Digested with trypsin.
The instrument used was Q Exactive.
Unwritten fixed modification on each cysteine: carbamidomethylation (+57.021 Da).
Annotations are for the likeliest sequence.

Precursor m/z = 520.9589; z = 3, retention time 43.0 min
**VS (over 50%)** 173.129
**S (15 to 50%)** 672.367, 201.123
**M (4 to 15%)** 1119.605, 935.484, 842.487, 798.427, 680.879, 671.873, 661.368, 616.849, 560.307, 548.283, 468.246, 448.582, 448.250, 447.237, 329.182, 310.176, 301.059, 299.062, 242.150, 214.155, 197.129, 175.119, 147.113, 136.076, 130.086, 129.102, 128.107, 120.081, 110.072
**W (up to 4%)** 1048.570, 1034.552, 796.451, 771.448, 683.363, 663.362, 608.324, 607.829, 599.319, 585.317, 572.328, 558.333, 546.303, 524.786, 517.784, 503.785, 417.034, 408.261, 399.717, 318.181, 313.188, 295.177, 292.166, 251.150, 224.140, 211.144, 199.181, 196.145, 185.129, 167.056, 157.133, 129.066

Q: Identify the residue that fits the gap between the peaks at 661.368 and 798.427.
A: Observed 137.059, residue mass 137.059, matched to histidine (H).

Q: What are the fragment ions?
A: [(147.113, "y1"), (310.176, "y2"), (447.237, "y3"), (548.283, "y4"), (661.368, "y5"), (798.427, "y6"), (399.717, "y6++"), (935.484, "y7"), (468.246, "y7++"), (1048.570, "y8"), (524.786, "y8++"), (1119.605, "y9"), (560.307, "y9++"), (616.849, "y10++"), (680.879, "y11++"), (201.123, "b2"), (329.182, "b3"), (129.102, "y1-H2O"), (130.086, "y1-NH3"), (292.166, "y2-H2O"), (671.873, "y11-H2O++"), (672.367, "y11-NH3++"), (173.129, "a2"), (157.133, "int IA-CO"), (185.129, "int IA"), (214.155, "int IQ-CO"), (242.150, "int IQ"), (251.150, "int LH"), (313.188, "int QIA"), (110.072, "immonium H"), (136.076, "immonium Y")]

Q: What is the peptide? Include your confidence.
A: SIQIALHHITHYK
Probability correct: 99%

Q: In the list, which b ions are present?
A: b2 and b3.

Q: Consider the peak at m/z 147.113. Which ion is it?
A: m/z 147.113 = y1; the last residue (K), charge 1+.

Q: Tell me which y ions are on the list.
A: y1, y2, y3, y4, y5, y6, y7, y8, y9, y10 and y11.

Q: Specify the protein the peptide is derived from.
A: Transglutaminase family protein (F7D13_13615, A0ABX6EJQ6, Methylocystis rosea), residues 2 to 14; it is shared, with other genes numbering 1.